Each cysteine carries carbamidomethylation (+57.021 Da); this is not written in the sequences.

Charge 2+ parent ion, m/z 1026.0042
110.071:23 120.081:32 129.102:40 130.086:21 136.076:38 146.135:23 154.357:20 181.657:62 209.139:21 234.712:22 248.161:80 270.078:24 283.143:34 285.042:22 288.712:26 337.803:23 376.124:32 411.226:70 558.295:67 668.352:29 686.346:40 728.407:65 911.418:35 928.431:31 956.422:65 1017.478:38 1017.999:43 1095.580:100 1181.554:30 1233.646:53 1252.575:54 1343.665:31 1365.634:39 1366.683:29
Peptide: SGFGDLNQHGPAAIQFYTK (90%)
Modified residues: none
Calculated mass: 2049.9908 Da
Precursor mass error: +1.5 ppm
Explained intensity: 61%
Source protein: methylmalonate-semialdehyde dehydrogenase (CoA acylating) (mmsA, O53816)
Location: 468-486
Measured neutral mass: 2049.994 Da
Order not fixed by the main ion series: S1-H9, G10-A12, T18-K19
Marked peaks: 248.16 [y(2)]; 411.23 [y(3)]; 558.30 [y(4)]; 686.35 [y(5)]; 1095.58 [y(10)]; 956.42 [b(9)]; 1181.55 [b(12)]; 1252.58 [b(13)]; 1365.63 [b(14)]; 129.10 [y(1)-H2O]; 130.09 [y(1)-NH3]; 668.35 [y(5)-H2O]; 1343.67 [y(12)-NH3]; 928.43 [a(9)]; 1017.48 [prec-NH3^2]; 110.07 [imm(H)]; 120.08 [imm(F)]; 136.08 [imm(Y)]

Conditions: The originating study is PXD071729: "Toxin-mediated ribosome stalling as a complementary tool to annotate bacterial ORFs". Species of origin: Mycobacterium tuberculosis H37Rv. Cleavage enzyme: trypsin. The mass spectrometer used for acquisition was Orbitrap Eclipse.